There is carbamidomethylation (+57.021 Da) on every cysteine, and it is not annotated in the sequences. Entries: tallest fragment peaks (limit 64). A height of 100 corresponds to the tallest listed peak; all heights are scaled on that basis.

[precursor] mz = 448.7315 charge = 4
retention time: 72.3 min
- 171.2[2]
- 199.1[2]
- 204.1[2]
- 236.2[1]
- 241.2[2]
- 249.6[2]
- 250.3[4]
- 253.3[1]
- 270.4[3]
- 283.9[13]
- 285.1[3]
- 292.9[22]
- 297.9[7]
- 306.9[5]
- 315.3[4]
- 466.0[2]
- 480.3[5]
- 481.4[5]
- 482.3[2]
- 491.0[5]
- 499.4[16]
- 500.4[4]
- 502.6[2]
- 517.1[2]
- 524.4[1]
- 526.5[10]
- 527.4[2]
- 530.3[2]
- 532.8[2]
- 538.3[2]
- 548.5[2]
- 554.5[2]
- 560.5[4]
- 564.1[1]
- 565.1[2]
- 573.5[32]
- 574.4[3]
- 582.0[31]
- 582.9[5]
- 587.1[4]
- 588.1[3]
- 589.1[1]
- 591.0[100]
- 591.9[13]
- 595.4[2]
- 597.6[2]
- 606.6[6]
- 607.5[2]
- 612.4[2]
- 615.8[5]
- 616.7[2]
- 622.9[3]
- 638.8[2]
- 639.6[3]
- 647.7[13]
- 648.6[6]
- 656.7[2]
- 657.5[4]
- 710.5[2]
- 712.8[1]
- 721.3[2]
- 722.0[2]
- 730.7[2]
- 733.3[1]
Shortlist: {"IRQTIEAHDFTFEGK": "almost certain, 99%"}
Mods: none
Calculated monoisotopic mass: 1790.8951 Da
Precursor error: +1.0 ppm
Matched intensity: 46%
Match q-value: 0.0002
Protein's organism: Bdellovibrio bacteriovorus
Precursor neutral mass: 1790.897 Da
Order not shown by the fragments: I1-T4, A7-T11, F12-E13, G14-K15
Peak annotations:
204.1,y2
315.3,y3-H2O
480.3,y4
499.4,b4
500.4,b4 iso1
526.5,y9++
582.0,y10-H2O++
591.0,y10++
647.7,y11++

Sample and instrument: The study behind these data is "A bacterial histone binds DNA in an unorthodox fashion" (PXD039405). Experimental condition: organism: Bdellovibrio bacteriovorus; material: cells; extract: sucrose gradient top fraction (soluble cytosolic proteins); method: LTQ Orbitrap Velos, CID, 120 min stepped gradient. The proteins had been digested by trypsin. Fragmented by CID. The fragment scans are low resolution (about ±0.5 m/z).